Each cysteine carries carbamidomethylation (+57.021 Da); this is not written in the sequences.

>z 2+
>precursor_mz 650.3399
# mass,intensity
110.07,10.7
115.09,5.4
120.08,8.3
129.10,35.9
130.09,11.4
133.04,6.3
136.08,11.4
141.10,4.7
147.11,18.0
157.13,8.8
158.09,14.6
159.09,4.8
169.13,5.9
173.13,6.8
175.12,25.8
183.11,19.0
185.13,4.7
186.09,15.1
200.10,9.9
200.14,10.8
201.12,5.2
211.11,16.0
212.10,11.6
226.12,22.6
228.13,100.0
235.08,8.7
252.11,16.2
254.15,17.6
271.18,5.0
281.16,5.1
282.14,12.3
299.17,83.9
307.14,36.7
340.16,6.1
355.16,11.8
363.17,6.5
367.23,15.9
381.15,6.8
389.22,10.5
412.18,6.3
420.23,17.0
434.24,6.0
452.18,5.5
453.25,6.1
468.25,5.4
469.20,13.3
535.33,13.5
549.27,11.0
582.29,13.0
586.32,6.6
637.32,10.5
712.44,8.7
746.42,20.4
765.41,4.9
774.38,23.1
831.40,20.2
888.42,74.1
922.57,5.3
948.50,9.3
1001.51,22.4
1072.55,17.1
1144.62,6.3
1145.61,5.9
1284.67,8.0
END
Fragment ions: y1-H2O = 129.10 | y1-NH3 = 130.09 | immonium C(cam) = 133.04 | y1 = 147.11 | internal-AL-CO = 157.13 | internal-NA-CO = 158.09 | internal-AL = 185.13 | internal-NA = 186.09 | a2 = 200.14 | b2-NH3 = 211.11 | internal-GGP = 212.10 | internal-PQ = 226.12 | b2 = 228.13 | a3 = 271.18 | b3-H2O = 281.16 | b3-NH3 = 282.14 | b3 = 299.17 | y2 = 307.14 | internal-GGPQ = 340.16 | internal-PQE = 355.16 | internal-GPQE = 412.18 | y3 = 420.23 | internal-PQEI = 468.25 | y4 = 549.27 | y6 = 774.38 | y7 = 831.40 | y8 = 888.42 | y9 = 1001.51 | y10 = 1072.55
Suggested sequence: INALGGPQEICK
Estimated confidence: high
Other candidates: n/a
Modifications: only the fixed ones
Elemental formula: C55H94N16O18S
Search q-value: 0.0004
From protein: SFRICE_007110 (SFRICE_007110, A0A2H1W8U3)
Protein positions: 33-44
Neutral mass: 1298.665 Da
Order taken from the database: I1-N2, P7-Q8

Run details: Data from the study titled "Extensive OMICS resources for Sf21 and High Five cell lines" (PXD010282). Species listed for the study: Spodoptera frugiperda and Trichoplusia ni. Protease: trypsin. Multiply charged fragments may be listed at their singly charged m/z, since the data were charge-deconvoluted.